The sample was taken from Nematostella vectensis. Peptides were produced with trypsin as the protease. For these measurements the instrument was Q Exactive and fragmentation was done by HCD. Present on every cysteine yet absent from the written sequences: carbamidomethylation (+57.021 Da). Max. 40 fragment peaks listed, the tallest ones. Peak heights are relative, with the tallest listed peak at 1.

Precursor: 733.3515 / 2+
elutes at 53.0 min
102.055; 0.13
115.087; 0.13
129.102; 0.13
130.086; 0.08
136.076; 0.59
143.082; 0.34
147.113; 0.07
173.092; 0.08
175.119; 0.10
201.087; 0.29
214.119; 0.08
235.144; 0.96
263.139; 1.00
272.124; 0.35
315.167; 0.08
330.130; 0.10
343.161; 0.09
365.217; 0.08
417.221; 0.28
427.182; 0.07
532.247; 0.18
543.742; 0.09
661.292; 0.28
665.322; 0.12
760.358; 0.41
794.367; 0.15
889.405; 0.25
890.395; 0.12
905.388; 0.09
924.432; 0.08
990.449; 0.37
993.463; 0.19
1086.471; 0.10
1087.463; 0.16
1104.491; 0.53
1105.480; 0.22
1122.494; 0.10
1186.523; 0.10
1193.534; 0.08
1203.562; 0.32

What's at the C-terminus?
Arginine [R].

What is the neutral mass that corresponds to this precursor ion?
The expression (m/z − 1.00728) × 2 evaluates to 1464.688 Da.

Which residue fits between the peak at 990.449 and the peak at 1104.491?
A difference of 114.042 is observed; it matches asparagine (N), residue mass 114.043.

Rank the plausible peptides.
#1 VYVNTEVEDNQR [99%]

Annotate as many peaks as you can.
102.055 = E immonium, 136.076 = Y immonium, 175.119 = y1, 214.119 = int(VN), 235.144 = a2, 263.139 = b2, 315.167 = int(VNT), 417.221 = y3, 532.247 = y4, 543.742 = y9-H2O++, 661.292 = y5, 760.358 = y6, 889.405 = y7, 990.449 = y8, 1086.471 = y9-H2O, 1087.463 = y9-NH3, 1104.491 = y9, 1186.523 = y10-NH3, 1203.562 = y10

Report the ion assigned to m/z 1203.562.
m/z 1203.562 represents y10, namely the last 10 residues (VNTEVEDNQR), charge 1+.

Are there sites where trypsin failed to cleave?
No site was missed.

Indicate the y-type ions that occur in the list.
y1, y3, y4, y5, y6, y7, y8, y9 and y10.